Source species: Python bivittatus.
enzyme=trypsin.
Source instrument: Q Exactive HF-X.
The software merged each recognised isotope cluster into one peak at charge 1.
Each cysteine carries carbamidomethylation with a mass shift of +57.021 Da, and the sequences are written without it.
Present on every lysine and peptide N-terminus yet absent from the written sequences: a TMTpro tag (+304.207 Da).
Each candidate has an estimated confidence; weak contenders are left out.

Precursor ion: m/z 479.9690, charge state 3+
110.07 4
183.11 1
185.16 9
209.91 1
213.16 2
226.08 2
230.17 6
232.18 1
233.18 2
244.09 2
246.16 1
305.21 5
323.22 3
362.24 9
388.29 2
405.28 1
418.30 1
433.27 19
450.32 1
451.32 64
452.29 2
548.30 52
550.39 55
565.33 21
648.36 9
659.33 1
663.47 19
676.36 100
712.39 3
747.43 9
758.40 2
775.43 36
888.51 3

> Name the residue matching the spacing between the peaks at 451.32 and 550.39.
The separation is 99.07, consistent with valine (V) at residue mass 99.07.

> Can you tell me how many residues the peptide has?
8 residues.

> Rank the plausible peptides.
GADQVLVK
Conf.: 99%

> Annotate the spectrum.
451.32 y1 +K, 550.39 y2 +V, 663.47 y3 +L, 362.24 b1 +G, 433.27 b2 +A, 548.30 b3 +D, 676.36 b4 +Q, 775.43 b5 +V, 888.51 b6 +L, 659.33 b4-NH3, 758.40 b5-NH3, 405.28 a2, 648.36 a4, 747.43 a5, 185.16 int. VL-CO, 213.16 int. VL, 244.09 int. DQ, 305.21 cleaved tag